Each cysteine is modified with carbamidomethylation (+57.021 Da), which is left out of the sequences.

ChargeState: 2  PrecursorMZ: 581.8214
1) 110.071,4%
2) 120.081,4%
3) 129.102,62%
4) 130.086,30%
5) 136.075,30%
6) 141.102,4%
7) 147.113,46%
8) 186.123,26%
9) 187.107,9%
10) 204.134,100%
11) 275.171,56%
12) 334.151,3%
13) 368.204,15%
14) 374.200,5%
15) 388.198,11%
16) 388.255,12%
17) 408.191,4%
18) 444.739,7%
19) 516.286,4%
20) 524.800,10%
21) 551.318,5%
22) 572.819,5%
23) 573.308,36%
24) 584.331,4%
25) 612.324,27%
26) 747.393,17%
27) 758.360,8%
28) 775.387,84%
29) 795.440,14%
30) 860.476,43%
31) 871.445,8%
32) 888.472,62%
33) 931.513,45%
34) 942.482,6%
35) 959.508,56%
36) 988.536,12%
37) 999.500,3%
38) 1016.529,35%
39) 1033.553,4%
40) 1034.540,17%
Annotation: {"y1": 147.113, "y2": 204.134, "y3": 275.171, "y4": 388.255, "y5": 551.318, "y7": 795.440, "y9 2+": 524.800, "b3": 368.204, "b5": 612.324, "b6": 775.387, "b6 2+": 388.198, "b7": 888.472, "b7 2+": 444.739, "b8": 959.508, "b9": 1016.529, "y1-H2O": 129.102, "y1-NH3": 130.086, "y2-H2O": 186.123, "y2-NH3": 187.107, "y9-NH3 2+": 516.286, "b6-NH3": 758.360, "b7-NH3": 871.445, "b8-NH3": 942.482, "b9-NH3": 999.500, "a5": 584.331, "a6": 747.393, "a7": 860.476, "a8": 931.513, "a9": 988.536, "parent-H2O 2+": 572.819, "parent-NH3 2+": 573.308, "internal-PFY": 408.191, "imm. F": 120.081, "imm. Y": 136.075}
Putative peptide: NPRPFYLAGK (prob. 99%)
Elemental formula: C55H83N15O13 | Calculated monoisotopic mass: 1161.6295 Da | Precursor mass error: -1.1 ppm | Share of listed intensity explained: 96% | Cleavages seen: 7 of 9 | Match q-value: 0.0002 | Precursor neutral mass: 1161.628 Da

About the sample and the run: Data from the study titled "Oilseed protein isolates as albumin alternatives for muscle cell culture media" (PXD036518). Recorded for this sample: organism: Brassica napus; material: rapeseed protein isolate; extract: alkaline extraction, acid precipitation, soluble at pH 7.2, ultrafiltration 3 kDa. The protease here was trypsin. The instrument in this experiment was Orbitrap Exploris 480; ions were fragmented by HCD.